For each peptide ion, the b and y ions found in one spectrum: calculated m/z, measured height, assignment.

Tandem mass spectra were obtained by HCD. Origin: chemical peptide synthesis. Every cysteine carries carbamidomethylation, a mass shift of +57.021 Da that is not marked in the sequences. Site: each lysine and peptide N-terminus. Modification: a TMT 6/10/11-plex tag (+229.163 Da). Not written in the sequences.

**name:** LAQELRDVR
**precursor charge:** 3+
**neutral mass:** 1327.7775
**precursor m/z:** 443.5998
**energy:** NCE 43
#Mass|Abund|Annotation
175.119|78|y1
273.161|3|y4++
274.187|100|y2
329.703|35|y5++
343.254|57|b1
389.214|25|y3
394.225|1|y6++
414.291|60|b2
458.254|2|y7++
470.793|4|b6++
493.773|7|y8++
528.306|25|b7++
542.350|30|b3
545.315|1|y4
671.393|17|b4
787.442|2|y6
986.538|1|y8

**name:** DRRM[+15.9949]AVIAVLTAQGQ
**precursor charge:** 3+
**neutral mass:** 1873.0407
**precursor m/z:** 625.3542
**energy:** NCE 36
#Mass|Abund|Annotation
147.076|78|y1
204.098|62|y2
332.156|8|y3
345.197|18|b1
579.834|54|b8++
629.369|100|b9++
685.911|68|b10++
736.434|45|b11++
771.953|42|b12++
835.982|25|b13++
864.493|14|b14++

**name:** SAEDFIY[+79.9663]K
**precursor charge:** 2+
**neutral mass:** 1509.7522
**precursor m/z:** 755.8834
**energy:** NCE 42
#Mass|Abund|Annotation
317.202|39|b1
376.276|38|y1
388.239|24|b2
517.282|23|b3
619.305|27|y2
632.309|100|b4
732.389|11|y3
779.377|34|b5
879.458|16|y4
892.461|16|b6
994.485|4|y5
1135.491|3|b7
1194.565|2|y7

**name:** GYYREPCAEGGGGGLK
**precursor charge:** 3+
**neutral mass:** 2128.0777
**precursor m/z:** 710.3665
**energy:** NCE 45
#Mass|Abund|Annotation
287.192|38|b1
302.205|3|y4++
376.276|100|y1
385.213|30|b4++
449.735|8|b5++
450.255|71|b2
452.258|3|y8++
489.360|17|y2
546.381|20|y3
578.276|6|b7++
603.403|17|y4
613.318|56|b3
613.795|4|b8++
616.319|6|y11++
660.424|16|y5
678.316|8|b9++
706.827|4|b10++
717.446|16|y6
735.338|4|b11++
763.848|8|b12++
769.419|14|b4
774.467|41|y7
792.359|10|b13++
820.870|5|b14++
898.462|7|b5
903.510|17|y8
974.547|11|y9
1134.578|8|y10
1231.630|10|y11
1355.625|4|b9

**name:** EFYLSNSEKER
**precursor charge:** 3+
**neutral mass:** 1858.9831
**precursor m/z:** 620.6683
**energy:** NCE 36
#Mass|Abund|Annotation
175.119|86|y1
304.162|2|y2
331.213|44|y3++
359.213|48|b1
395.735|5|y4++
439.251|11|y5++
496.272|12|y6++
506.281|59|b2
539.788|10|y7++
596.330|14|y8++
661.419|5|y3
669.345|95|b3
677.862|35|y9++
751.396|88|y10++
778.922|23|b9++
782.429|48|b4
790.462|4|y4
843.443|100|b10++
869.461|23|b5
983.504|10|b6
991.537|14|y6
1078.569|32|y7
1191.653|20|y8
1199.578|11|b8
1354.716|10|y9

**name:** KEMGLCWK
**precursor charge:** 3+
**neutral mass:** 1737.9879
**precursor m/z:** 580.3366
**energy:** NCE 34
#Mass|Abund|Annotation
294.218|22|b1++
358.739|91|b2++
361.696|18|y3++
376.276|100|y1
424.259|55|b3++
452.770|67|b4++
509.312|81|b5++
562.355|87|y2
587.428|9|b1
589.327|96|b6++
682.367|18|b7++
716.471|9|b2
722.386|74|y3
835.470|15|y4
892.491|37|y5
904.533|8|b4
1017.617|7|b5
1023.532|16|y6
1152.574|9|y7
1177.647|9|b6

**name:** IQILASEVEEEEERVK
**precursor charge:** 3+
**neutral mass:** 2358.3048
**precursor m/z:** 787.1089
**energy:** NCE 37
#Mass|Abund|Annotation
316.226|49|y3++
343.254|96|b1
376.276|74|y1
380.748|68|y4++
445.269|36|y5++
471.313|100|b2
475.344|40|y2
509.790|50|y6++
574.311|50|y7++
584.397|78|b3
631.445|9|y3
638.833|8|y8++
688.367|40|y9++
697.481|59|b4
752.888|9|y10++
760.488|11|y4
768.518|45|b5
796.404|29|y11++
831.923|49|y12++
855.550|21|b6
888.465|58|y13++
942.991|16|b14++
945.007|34|y14++
984.593|43|b7
992.525|7|b15++
1009.036|52|y15++
1018.573|10|y6
1083.661|17|b8
1147.616|12|y7
1212.704|15|b9
1276.658|16|y8
1341.746|8|b10
1375.727|11|y9
1470.789|5|b11
1504.769|7|y10
1591.801|15|y11
1599.832|5|b12
1662.838|19|y12
1728.874|2|b13
1775.922|11|y13
1889.006|3|y14

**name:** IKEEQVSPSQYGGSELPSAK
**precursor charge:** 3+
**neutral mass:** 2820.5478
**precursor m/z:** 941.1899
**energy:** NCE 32
#Mass|Abund|Annotation
316.202|9|y4++
343.254|3|b1
350.760|1|b2++
372.744|2|y5++
376.276|11|y1
415.281|3|b3++
447.313|7|y2
479.802|6|b4++
534.345|8|y3
543.832|19|b5++
593.366|21|b6++
631.398|100|y4
636.882|39|b7++
685.408|3|b8++
700.512|2|b2
728.924|11|b9++
744.482|16|y5
775.407|7|y13++
792.953|25|b10++
818.923|2|y14++
829.555|2|b3
873.524|6|y6
874.485|14|b11++
902.996|8|b12++
931.507|6|b13++
958.597|3|b4
960.556|5|y7
975.023|5|b14++
1017.578|8|y8
1039.544|14|b15++
1074.599|19|y9
1086.656|7|b5
1096.086|8|b16++
1185.724|10|b6
1237.663|9|y10
1272.756|14|b7
1365.721|1|y11
1452.753|1|y12
1456.841|2|b9
1549.806|3|y13
1584.900|2|b10
1636.838|1|y14

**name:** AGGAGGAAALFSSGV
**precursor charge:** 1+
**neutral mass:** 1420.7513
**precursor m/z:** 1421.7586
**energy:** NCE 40
#Mass|Abund|Annotation
118.086|1|y1
175.108|2|y2
262.140|1|y3
301.207|32|b1
358.229|22|b2
415.250|38|b3
486.287|29|b4
543.309|29|b5
600.330|72|b6
671.367|100|b7
742.405|91|b8
813.442|47|b9
926.526|10|b10
1073.594|2|b11

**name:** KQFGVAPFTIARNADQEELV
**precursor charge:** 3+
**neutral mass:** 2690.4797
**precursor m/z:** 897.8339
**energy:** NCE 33
#Mass|Abund|Annotation
118.086|7|y1
231.170|21|y2
294.218|2|b1++
358.247|7|b2++
431.781|9|b3++
460.292|21|b4++
509.826|64|b5++
545.345|100|b6++
587.428|5|b1
593.871|5|b7++
667.405|11|b8++
717.929|11|b9++
774.471|5|b10++
809.990|4|b11++
888.040|5|b12++
919.577|6|b4
980.580|4|b14++
1018.645|14|b5
1038.094|23|b15++
1089.682|17|b6
1102.123|5|b16++
1144.559|5|y10
1166.644|14|b17++
1231.166|37|b18++
1287.708|4|b19++
1358.691|5|y12
1602.812|9|y14
1673.849|2|y15

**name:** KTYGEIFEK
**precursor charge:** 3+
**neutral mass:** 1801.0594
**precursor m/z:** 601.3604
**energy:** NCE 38
#Mass|Abund|Annotation
294.218|13|b1++
344.742|10|b2++
376.276|46|y1
426.273|14|b3++
454.784|11|b4++
505.318|63|y2
519.305|100|b5++
575.847|39|b6++
649.381|18|b7++
652.387|52|y3
688.476|2|b2
713.903|17|b8++
765.471|15|y4
851.539|3|b3
894.513|4|y5
908.561|3|b4
951.535|12|y6
1037.603|11|b5
1114.598|5|y7
1150.687|6|b6
1215.646|5|y8
1297.756|2|b7
1426.798|2|b8

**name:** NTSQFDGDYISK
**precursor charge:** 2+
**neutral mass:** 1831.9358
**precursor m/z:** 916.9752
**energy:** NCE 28
#Mass|Abund|Annotation
344.213|20|b1
376.276|20|y1
445.261|20|b2
463.308|40|y2
660.351|20|b4
739.455|80|y4
911.504|100|y6
922.447|80|b6
1094.495|40|b8

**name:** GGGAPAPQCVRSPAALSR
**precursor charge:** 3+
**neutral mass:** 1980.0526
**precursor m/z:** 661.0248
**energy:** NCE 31
#Mass|Abund|Annotation
175.119|38|y1
262.151|4|y2
287.192|5|b1
344.213|4|b2
375.235|2|y3
401.235|4|b3
429.251|3|y8++
472.272|39|b4
478.785|4|y9++
558.801|5|y10++
569.324|4|b5
614.362|18|y6
640.362|100|b6
640.840|21|b11++
671.356|8|y12++
684.356|11|b12++
701.394|23|y7
755.401|30|y14++
768.401|16|b14++
790.920|5|y15++
803.920|46|b15++
819.431|7|y16++
847.941|10|y17++
860.462|30|b16++
865.473|7|b8
903.978|56|b17++
1025.504|3|b9
1124.572|3|b10

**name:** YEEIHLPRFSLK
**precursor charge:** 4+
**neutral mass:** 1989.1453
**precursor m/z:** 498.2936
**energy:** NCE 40
#Mass|Abund|Annotation
376.276|22|y1
393.234|19|b1
409.591|9|y8+++
440.284|4|y5++
451.234|8|b5++
488.811|81|y6++
507.777|2|b6++
522.276|47|b2
545.353|53|y7++
576.392|10|y3
613.882|36|y8++
651.319|100|b3
670.424|3|y9++
723.460|16|y4
734.945|2|y10++
764.403|42|b4
799.467|2|y11++
901.462|4|b5
976.614|3|y6
1014.546|2|b6